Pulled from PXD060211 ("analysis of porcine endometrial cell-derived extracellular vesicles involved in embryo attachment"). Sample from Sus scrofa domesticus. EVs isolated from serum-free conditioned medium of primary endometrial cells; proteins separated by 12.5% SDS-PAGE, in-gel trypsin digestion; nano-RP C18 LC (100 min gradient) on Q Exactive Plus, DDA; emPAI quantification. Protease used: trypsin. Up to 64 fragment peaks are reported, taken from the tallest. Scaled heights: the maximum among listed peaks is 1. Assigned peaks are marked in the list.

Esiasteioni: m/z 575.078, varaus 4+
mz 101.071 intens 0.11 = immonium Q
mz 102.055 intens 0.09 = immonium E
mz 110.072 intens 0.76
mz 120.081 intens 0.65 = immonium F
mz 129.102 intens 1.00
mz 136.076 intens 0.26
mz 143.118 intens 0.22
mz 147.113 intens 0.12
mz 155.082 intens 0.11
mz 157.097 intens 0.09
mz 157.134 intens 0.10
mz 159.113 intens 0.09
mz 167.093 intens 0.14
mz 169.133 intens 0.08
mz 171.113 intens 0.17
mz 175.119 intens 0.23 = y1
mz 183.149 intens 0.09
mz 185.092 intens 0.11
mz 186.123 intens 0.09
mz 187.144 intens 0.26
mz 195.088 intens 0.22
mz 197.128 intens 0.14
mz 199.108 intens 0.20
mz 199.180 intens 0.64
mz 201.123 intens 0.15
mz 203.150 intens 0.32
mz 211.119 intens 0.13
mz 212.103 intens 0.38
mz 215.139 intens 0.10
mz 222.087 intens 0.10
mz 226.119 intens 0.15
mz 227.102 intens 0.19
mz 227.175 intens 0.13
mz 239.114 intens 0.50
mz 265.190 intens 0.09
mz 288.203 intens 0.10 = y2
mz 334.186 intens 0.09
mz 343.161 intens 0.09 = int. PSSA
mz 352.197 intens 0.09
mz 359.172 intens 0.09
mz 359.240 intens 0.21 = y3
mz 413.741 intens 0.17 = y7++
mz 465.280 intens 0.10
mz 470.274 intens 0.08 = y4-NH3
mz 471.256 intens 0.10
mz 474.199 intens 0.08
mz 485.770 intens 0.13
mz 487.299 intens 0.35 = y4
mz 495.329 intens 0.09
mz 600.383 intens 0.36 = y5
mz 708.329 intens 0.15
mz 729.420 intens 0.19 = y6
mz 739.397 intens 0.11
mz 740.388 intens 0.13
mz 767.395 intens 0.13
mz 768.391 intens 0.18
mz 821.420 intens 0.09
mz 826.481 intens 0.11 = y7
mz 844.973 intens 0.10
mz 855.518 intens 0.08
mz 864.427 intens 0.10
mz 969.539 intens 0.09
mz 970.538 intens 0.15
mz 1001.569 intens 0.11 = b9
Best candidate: KFGVVLDEIKPSSAPELQAIR
P(correct): 90%
Alternatives: n/a
PTMs: none | Molecular formula: C104H173N27O31 | Matched intensity: 23% | Precursor neutral mass: 2296.283 Da | Order not shown by the fragments: K1-I9, K10-A14